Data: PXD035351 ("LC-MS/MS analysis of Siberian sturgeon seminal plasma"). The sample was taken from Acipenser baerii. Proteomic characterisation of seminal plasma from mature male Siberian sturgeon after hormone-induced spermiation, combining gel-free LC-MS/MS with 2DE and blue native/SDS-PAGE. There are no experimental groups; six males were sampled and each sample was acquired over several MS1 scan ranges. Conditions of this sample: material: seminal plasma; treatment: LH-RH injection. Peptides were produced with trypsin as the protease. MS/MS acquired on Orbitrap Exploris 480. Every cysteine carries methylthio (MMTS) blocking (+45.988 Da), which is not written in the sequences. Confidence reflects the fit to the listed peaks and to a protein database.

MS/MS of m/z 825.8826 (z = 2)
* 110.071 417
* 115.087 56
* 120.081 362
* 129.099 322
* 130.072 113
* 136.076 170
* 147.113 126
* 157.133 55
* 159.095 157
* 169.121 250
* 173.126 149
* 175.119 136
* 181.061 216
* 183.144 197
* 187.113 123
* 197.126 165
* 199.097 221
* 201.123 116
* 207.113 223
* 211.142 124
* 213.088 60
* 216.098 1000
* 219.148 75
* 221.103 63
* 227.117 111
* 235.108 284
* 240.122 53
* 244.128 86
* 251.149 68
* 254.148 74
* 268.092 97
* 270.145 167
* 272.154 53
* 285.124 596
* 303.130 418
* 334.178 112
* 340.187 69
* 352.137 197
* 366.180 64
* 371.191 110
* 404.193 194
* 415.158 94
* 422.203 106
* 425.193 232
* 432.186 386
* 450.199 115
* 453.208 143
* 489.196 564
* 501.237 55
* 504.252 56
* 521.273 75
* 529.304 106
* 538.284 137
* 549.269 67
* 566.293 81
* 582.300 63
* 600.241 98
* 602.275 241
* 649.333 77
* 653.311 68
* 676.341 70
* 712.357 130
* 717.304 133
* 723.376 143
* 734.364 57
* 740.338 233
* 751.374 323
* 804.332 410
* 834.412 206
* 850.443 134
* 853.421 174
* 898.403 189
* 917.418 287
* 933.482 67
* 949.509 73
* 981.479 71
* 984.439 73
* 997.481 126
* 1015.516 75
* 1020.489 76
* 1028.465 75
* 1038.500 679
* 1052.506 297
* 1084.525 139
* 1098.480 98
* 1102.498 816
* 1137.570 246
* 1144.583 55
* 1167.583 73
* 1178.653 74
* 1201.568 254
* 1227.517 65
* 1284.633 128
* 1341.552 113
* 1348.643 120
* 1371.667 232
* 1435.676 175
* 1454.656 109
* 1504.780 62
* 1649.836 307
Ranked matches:
- SQSFVGQISDLHM(ox)W: 75%
- SQSFVGQISDLHMW(ox): 25%
Too few site-determining ions to place the modification firmly.
Matched peaks, assuming the first: 110.071: Imm-H | 120.081: Imm-F | 216.098: b2 | 285.124: b3-H2O | 303.130: b3 | 334.178: int. SFV | 352.137: y2 | 366.180: int. DLH | 422.203: a4 | 425.193: y3-CH4SO | 432.186: b4-H2O | 450.199: b4 | 453.208: int. SDLH | 489.196: y3 | 521.273: a5 | 549.269: b5 | 602.275: y4 | 717.304: y5 | 740.338: y6-CH4SO | 804.332: y6 | 853.421: y7-CH4SO | 917.418: y7 | 981.479: y8-CH4SO | 1028.465: y8-NH3 | 1038.500: y9-CH4SO | 1102.498: y9 | 1137.570: y10-CH4SO | 1201.568: y10 | 1284.633: y11-CH4SO | 1348.643: y11 | 1371.667: y12-CH4SO | 1435.676: y12